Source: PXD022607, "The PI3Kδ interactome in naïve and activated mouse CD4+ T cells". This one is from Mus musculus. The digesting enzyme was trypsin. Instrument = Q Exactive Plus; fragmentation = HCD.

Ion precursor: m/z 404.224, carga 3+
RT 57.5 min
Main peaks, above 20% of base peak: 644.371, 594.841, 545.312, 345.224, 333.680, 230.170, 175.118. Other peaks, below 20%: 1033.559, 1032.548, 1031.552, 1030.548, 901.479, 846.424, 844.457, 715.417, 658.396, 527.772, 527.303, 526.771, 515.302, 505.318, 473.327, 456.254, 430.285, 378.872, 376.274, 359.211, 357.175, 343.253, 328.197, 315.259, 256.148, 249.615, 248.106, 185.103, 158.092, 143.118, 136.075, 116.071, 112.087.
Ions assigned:
175.118 y1
345.224 y3
333.680 y6^2
343.253 b1
430.285 b2
545.312 b3
658.396 b4
715.417 b5
158.092 y1-17
328.197 y3-17
527.303 b3-18
315.259 a1
112.087 immonium R-17
230.170 intact tag
ID: [TMT6plex]-LSDIGEGIR, carrying a sodium ion in place of a proton (+21.982 Da) at an undetermined site
Reliability: high
Lower-ranked matches: none found
Taxon: Mus musculus
Observed mass: 1209.650 Da